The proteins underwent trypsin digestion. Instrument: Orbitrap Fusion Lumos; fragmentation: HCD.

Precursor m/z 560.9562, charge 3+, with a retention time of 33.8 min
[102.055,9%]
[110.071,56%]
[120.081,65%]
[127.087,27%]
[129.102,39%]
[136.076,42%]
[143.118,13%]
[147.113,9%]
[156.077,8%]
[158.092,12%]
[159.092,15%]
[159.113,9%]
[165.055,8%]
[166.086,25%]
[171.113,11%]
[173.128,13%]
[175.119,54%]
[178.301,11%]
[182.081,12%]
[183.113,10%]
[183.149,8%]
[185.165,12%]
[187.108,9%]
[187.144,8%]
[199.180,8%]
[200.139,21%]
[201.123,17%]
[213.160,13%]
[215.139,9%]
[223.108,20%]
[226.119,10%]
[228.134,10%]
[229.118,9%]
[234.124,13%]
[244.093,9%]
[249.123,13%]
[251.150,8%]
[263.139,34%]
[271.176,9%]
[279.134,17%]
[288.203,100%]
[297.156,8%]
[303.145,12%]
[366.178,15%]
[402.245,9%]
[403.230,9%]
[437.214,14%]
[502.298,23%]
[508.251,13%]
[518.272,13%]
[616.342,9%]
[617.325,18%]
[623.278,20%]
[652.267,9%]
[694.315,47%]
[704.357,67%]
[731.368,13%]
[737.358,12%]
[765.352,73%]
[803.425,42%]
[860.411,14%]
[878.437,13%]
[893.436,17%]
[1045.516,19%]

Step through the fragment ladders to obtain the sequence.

The neutral mass calculated from the precursor m/z 560.9562 and charge 3+ is 1679.847 Da.

y series read C-terminus first; origin at water plus a proton (19.018):
y1 175.119: +156.101 = R
y2 288.203: +113.084 = L/I
y3 403.230: +115.027 = D
y4 502.298: +99.068 = V
y5 617.325: +115.027 = D
y6 704.357: +87.032 = S
y7 803.425: +99.068 = V
Mass difference, last y ion to MH+: 877.43 = a gap (residues unknown)

b ladder from the N-terminus, baseline proton = 1.007:
b2 229.118: +228.111 = a gap that may be D + L/I, or E + V, or M + P (this step gives no order)
b3 366.178: +137.060 = H
b4 437.214: +71.036 = A
b5 508.251: +71.037 = A
b6 623.278: +115.027 = D
b7 694.315: +71.037 = A
b8 765.352: +71.037 = A
b9 878.437: +113.085 = L/I

So far the sequence reads {228.111}HAADAALVSDVDLR, with masses in place of the unread parts. L is written for L/I.

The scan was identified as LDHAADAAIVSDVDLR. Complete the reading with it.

LD accounts for the 228.111 gap (calc. 228.111).
The whole peptide comes to 1679.848 Da, against 1679.847 measured.

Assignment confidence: confident
Labelled peaks: 175.119 -> y1, 288.203 -> y2, 403.230 -> y3, 502.298 -> y4, 617.325 -> y5, 704.357 -> y6, 803.425 -> y7, 229.118 -> b2, 366.178 -> b3, 437.214 -> b4, 508.251 -> b5, 623.278 -> b6, 694.315 -> b7, 765.352 -> b8, 878.437 -> b9, 158.092 -> y1-17, 271.176 -> y2-17, 201.123 -> a2, 737.358 -> a8, 159.113 -> int VS-28, 185.165 -> int IV-28, 187.108 -> int VS, 213.160 -> int IV, 110.071 -> immonium H